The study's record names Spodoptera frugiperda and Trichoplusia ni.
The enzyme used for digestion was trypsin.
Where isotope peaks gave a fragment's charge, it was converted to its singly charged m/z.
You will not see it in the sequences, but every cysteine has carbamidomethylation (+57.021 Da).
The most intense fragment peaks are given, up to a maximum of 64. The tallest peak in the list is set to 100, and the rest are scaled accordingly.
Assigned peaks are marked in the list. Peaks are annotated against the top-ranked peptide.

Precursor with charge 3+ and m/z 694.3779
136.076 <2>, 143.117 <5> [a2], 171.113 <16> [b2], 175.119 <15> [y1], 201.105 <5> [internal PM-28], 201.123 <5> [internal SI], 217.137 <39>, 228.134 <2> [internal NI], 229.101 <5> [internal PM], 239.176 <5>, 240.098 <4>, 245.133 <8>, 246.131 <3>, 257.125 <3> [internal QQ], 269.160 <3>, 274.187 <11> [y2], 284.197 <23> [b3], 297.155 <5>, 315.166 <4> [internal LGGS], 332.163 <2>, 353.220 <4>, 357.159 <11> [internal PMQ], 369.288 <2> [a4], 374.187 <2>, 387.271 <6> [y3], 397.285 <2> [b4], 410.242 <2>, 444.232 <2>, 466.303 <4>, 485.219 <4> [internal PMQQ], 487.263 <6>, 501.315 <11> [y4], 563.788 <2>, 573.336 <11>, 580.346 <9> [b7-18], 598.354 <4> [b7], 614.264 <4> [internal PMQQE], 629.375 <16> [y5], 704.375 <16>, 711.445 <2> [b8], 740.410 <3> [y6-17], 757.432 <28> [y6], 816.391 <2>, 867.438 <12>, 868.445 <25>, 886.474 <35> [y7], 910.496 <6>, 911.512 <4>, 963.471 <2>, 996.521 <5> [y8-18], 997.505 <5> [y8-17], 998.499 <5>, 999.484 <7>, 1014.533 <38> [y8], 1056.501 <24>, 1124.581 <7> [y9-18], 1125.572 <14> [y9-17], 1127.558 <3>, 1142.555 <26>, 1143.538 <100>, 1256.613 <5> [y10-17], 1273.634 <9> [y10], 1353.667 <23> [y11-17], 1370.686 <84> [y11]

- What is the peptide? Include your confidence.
  VALLGGSIPMQQEQQNIVR
Estimated confidence: near certain, 99%

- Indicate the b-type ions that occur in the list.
  b2, b3, b4, b7 and b8.

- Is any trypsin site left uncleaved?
  No missed cleavages.

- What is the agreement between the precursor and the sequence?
  theoretical_mz=694.3772; error=+0.9 ppm.

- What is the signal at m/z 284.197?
  m/z 284.197 corresponds to b3, i.e. the first 3 residues (VAL), charge 1+.